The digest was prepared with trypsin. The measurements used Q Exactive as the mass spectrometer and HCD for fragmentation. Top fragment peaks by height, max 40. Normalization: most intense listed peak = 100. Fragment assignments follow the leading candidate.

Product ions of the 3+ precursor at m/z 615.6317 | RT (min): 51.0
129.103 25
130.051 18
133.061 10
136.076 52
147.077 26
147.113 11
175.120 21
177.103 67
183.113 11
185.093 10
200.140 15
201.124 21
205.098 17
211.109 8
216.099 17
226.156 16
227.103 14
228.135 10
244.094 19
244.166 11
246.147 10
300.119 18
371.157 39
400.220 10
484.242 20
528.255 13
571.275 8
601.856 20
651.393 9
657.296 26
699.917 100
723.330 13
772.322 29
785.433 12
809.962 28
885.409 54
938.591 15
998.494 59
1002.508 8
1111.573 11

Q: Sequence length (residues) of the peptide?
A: 16 residues long.

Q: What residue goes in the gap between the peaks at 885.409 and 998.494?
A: A difference of 113.085 is observed; it matches leucine or isoleucine (L/I), residue mass 113.084.

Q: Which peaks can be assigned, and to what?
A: 175.120 y1 | 528.255 y4 | 657.296 y5 | 772.322 y6 | 885.409 y7 | 998.494 y8 | 1111.573 y9 | 205.098 b2 | 177.103 a2 | 400.220 internal ATNI

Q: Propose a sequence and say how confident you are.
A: GFDQATNIILDESHER (95%)

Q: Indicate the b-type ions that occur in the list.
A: b2.

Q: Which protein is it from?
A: Sm-like protein LSM8 (LSM8, Q8VYI0, Arabidopsis thaliana), residues 31 to 46; the same sequence is also encoded elsewhere (other genes: 1).